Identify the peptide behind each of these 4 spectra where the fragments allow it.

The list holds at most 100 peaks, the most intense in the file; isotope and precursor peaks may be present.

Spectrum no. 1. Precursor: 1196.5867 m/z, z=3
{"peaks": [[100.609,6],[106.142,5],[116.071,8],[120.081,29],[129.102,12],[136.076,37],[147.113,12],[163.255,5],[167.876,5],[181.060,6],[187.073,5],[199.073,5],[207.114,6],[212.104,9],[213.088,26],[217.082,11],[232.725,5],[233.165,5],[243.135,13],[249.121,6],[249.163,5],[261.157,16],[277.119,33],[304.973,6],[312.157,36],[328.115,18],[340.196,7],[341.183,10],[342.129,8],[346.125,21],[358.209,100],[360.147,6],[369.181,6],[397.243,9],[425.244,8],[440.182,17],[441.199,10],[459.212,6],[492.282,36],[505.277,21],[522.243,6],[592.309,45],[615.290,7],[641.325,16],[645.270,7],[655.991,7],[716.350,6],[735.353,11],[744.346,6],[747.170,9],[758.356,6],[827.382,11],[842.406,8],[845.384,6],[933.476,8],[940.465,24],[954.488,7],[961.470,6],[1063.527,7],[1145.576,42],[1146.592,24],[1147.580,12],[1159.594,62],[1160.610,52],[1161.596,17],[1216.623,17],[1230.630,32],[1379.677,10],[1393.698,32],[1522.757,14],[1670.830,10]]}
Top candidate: ESELEGVTLLGNQGTNYLFEYAPDVLE[Methyl]SFPNK, uncertain, 45%; else ESELEGVTLLGNQGTNYLFEYAPD[Methyl]VLESFPNK, outside chance, 25%; else ESELEGVTLLGNQGTNYLFE[Methyl]YAPDVLESFPNK, outside chance, 15%
Explained peaks (best match): 147.113: y1 | 261.157: y2 | 358.209: y3 | 505.277: y4 | 592.309: y5 | 735.353: y6 | 1159.594: y10 | 1230.630: y11 | 1393.698: y12 | 1522.757: y13 | 217.082: b2 | 346.125: b3 | 459.212: b4 | 645.270: b6 | 744.346: b7 | 845.384: b8 | 129.102: y1-H2O | 340.196: y3-H2O | 341.183: y3-NH3 | 199.073: b2-H2O | 328.115: b3-H2O | 441.199: b4-H2O | 827.382: b8-H2O | 940.465: b9-H2O | 716.350: a7 | 187.073: internal EG | 212.104: internal PN | 213.088: internal PD | 243.135: internal EL | 249.121: internal FE-CO | 277.119: internal FE | 312.157: internal PDV | 440.182: internal FEY | 120.081: immonium F | 136.076: immonium Y

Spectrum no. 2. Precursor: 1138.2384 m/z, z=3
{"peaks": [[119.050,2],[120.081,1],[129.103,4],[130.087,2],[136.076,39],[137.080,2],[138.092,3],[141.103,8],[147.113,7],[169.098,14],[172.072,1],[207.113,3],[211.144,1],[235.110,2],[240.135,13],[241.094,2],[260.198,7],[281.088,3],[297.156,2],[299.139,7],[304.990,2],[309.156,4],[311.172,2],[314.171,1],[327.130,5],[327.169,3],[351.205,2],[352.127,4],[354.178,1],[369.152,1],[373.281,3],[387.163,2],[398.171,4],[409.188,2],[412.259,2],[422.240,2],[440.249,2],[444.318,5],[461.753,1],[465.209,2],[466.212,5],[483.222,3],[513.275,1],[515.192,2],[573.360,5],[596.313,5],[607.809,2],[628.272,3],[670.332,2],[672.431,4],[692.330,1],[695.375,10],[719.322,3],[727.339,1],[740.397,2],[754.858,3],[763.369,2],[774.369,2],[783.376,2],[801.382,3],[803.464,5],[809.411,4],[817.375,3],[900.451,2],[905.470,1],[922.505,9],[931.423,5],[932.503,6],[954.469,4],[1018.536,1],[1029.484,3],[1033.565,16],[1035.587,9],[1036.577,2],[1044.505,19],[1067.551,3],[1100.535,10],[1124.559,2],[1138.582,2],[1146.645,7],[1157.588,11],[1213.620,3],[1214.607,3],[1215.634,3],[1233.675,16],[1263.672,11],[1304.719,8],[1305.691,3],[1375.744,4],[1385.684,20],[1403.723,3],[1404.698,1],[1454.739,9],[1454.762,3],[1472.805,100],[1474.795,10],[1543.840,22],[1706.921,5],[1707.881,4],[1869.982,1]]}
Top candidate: TFAKEHSVNVTTVFLSC[+71.0371]YM[+15.9949]MLLGRYTGQK via the M+1 peak, uncertain, 60%; else TFAKEHSVNVTTVFLSC[+71.0371]YMM[+15.9949]LLGRYTGQK via the M+1 peak, outside chance, 30%
Explained peaks (best match): 147.113: y1 | 138.092: y2(2+) | 809.411: y7 | 922.505: y8 | 461.753: y8(2+) | 1035.587: y9 | 801.382: b7 | 900.451: b8 | 1214.607: b11 | 607.809: b11(2+) | 129.103: y1-H2O | 130.087: y1-NH3 | 905.470: y8-NH3 | 817.375: y13-NH3(2+) | 783.376: b7-H2O | 120.081: immonium F | 136.076: immonium Y | 137.080: immonium Y M+1

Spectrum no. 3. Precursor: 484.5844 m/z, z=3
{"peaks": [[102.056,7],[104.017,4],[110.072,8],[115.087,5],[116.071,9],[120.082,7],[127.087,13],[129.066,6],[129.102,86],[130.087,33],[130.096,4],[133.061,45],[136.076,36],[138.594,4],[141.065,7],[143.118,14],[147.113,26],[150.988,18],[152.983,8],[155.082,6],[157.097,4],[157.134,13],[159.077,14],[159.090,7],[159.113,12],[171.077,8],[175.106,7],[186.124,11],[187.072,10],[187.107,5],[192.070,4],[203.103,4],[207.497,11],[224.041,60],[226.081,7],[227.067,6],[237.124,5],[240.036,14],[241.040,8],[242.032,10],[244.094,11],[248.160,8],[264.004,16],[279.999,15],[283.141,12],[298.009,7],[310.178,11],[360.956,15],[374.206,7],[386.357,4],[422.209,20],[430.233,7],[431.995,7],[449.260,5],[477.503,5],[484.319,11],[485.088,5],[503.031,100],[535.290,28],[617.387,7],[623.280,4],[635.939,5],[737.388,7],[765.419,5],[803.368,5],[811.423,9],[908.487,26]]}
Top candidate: DQNGKPYIIC[+71.0371]TK via the M+1 peak, probable, 90%
Explained peaks: 147.113: y1 | 248.160: y2 | 422.209: y3 | 535.290: y4 | 811.423: y6 | 908.487: y7 | 244.094: b2 | 803.368: b7 | 129.102: y1-H2O | 130.087: y1-NH3 | 116.071: y2-NH3(2+) | 226.081: b2-H2O | 227.067: b2-NH3 | 623.280: b6-NH3 | 374.206: internal PYI | 136.076: immonium Y

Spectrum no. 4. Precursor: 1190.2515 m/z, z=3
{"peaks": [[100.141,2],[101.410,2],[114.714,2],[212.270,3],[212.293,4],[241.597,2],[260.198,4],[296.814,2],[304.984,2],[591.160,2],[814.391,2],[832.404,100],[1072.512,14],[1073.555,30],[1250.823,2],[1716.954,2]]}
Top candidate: M[Oxidation]KIDYGSSSLSQFVVTEWLSKGLYYDYMIK via the M+1 peak, outside chance, 35%; else MKIDYGSSSLSQFVVTEWLSKGLYYDYM[Oxidation]IK via the M+1 peak, outside chance, 20%
Explained peaks (best match): 260.198: y2 | 832.404: y6 | 814.391: y6-H2O

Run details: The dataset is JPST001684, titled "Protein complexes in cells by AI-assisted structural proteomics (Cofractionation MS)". The biological source of the sample is Bacillus subtilis subsp. subtilis str. 168. Protease: trypsin. MS used: Q Exactive.